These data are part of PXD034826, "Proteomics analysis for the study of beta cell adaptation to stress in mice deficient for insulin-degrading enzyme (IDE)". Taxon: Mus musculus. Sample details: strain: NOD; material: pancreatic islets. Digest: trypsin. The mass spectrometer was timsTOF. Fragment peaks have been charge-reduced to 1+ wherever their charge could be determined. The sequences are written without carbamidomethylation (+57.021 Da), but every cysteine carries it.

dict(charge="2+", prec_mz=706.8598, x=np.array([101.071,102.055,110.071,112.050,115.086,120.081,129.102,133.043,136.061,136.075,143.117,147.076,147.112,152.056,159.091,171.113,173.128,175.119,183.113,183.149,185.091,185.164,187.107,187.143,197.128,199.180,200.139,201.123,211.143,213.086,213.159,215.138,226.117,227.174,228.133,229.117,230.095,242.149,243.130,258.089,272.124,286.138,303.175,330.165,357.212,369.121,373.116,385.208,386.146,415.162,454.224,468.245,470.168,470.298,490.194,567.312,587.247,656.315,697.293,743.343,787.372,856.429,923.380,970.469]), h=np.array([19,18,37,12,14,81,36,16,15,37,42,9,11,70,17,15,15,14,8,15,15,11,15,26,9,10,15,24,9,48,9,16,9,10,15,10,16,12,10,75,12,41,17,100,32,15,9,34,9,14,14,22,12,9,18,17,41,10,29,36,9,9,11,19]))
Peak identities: 101.071 [Imm-Q]; 133.043 [Imm-C(cam)]; 143.117 [a2]; 171.113 [b2]; 272.124 [int(GDV)]; 286.138 [b3]; 330.165 [y3]; 357.212 [a4]; 373.116 [int(CPD)]; 385.208 [b4]; 386.146 [int(QPC)]; 470.168 [int(PCPD)]; 490.194 [y4]; 567.312 [b6-18]; 587.247 [y5]; 697.293 [y6-18]
Candidates, best first:
- LGDVISIQPCPDV	0.99
PTMs: only the fixed ones
Elemental formula: C61H101N15O21S
Theoretical neutral mass: 1411.7017 Da
Matched intensity: 32%
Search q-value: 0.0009
Source protein: Transitional endoplasmic reticulum ATPase (Vcp, Q01853)
Protein positions: 96-108
Precursor neutral mass: 1411.705 Da
Cleavage: one end was not made by the enzyme